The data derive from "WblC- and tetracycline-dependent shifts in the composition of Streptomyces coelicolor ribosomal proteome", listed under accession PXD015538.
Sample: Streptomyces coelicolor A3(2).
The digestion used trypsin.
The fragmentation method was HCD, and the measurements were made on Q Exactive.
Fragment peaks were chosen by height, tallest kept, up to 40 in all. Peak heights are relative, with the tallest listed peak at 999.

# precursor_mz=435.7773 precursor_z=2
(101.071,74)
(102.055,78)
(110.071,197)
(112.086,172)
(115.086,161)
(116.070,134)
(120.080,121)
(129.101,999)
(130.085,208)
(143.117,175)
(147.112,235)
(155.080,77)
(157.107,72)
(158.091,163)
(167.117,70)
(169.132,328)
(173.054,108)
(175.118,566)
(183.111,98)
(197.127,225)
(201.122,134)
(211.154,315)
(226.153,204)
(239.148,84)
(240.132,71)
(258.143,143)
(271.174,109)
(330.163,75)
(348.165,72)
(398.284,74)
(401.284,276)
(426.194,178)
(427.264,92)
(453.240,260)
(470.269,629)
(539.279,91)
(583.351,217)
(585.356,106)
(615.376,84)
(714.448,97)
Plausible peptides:
  RVVDLIR 99%
PTMs: none | Calculated monoisotopic mass: 869.5447 Da | Matched intensity: 37% | Bond coverage: 5 of 6 | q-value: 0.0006 | Protein: Large ribosomal subunit protein uL22 (rplV, Q9L0D5) | Location: 19-25 | Measured neutral mass: 869.540 Da | Stretches of unproven order: V3-D4
Interpreted peaks:
- 112.086: imm. R-NH3
- 157.107: y1-H2O
- 158.091: y1-NH3
- 175.118: y1
- 239.148: b2-NH3
- 271.174: y2-NH3
- 401.284: y3
- 427.264: p-NH3++
- 453.240: b4-NH3
- 470.269: b4
- 583.351: b5
- 615.376: y5
- 714.448: y6